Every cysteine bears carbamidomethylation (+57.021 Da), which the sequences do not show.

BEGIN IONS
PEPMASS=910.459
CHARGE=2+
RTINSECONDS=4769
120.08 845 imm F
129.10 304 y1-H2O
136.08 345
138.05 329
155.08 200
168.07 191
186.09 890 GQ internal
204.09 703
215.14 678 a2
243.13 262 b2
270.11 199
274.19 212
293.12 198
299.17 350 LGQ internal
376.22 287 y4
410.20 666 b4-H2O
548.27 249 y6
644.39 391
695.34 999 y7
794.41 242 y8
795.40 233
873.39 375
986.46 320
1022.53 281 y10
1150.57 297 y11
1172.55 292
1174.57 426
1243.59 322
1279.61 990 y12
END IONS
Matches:
  ELGQLEQDLVFGDAGTK	very likely, 95%
PTMs: none
Formula: C79H126N20O29
Calculated mass: 1818.9000 Da
Matched intensity: 61%
Bonds covered: 8 of 16
Observed mass: 1818.903 Da
Stretches of unproven order: E1-L2, G3-L5, D8-L9, G12-D13, A14-K17

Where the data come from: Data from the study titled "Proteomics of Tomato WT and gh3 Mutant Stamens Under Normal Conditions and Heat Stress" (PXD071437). The sample is from Solanum lycopersicum. Stamens ground, lysed in SDT buffer, FASP tryptic digestion, nano-UPLC coupled to Q Exactive Plus orbitrap mass spectrometer. Sample conditions: strain: Micro-Tom; material: stamens from 10 mm floral buds. Proteolysis was carried out with trypsin.